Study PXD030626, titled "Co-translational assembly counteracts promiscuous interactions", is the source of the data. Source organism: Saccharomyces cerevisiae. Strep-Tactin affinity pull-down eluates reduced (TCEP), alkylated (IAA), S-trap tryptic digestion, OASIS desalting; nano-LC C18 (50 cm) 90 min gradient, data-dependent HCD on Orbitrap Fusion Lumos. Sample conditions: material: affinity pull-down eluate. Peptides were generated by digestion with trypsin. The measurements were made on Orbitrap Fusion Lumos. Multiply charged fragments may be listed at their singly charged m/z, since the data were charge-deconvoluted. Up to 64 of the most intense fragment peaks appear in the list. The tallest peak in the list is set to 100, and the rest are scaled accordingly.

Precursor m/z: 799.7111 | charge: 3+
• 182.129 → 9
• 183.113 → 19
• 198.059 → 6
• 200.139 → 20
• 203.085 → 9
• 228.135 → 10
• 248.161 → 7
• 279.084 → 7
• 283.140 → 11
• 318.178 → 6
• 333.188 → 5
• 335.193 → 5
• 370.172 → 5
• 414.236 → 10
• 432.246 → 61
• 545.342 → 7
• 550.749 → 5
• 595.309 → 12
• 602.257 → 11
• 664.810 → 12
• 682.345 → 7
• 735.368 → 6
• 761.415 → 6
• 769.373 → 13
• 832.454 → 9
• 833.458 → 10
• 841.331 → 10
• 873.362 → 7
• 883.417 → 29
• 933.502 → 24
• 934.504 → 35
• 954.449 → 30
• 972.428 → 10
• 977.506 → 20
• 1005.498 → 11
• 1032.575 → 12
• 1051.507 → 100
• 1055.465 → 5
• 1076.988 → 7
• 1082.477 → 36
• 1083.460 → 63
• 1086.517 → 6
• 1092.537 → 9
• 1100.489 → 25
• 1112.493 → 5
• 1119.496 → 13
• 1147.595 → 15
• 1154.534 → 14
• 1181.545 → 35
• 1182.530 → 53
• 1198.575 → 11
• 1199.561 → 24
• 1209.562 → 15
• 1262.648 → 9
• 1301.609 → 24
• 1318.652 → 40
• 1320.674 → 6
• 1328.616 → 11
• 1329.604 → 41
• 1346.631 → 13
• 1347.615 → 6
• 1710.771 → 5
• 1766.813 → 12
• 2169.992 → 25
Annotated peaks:
mz,ion
1051.507,y10
1083.460,b9-NH3
432.246,y4
1182.530,b10-NH3
1329.604,b11-NH3
1082.477,b9-H2O
1181.545,b10-H2O
954.449,y9
883.417,y8
1100.489,b9
2169.992,y19
1199.561,b10
200.139,a2
1346.631,b11
769.373,y7
664.810,b11-H2O 2+
595.309,y5
283.140,PAN internal
1328.616,b11-H2O
1198.575,y11
841.331,b7-NH3
414.236,y4-H2O
228.135,b2
682.345,y6
1076.988,y19-NH3 2+
248.161,y2
335.193,y3
370.172,PANS internal
550.749,b9 2+
Interpretation: QVDDEDRLEVFPANSSYPSTK
Assignment confidence: 99%
Chemical formula: C103H157N27O39 | Calculated mass: 2396.1132 Da | Error: -0.7 ppm | Cleavages seen: 12 of 20 | From protein: Heat shock protein homolog SSE2 (SSE2, P32590) | Precursor neutral mass: 2396.111 Da | Residues the ladder does not order: Q1-V2, D3-E9, T20-K21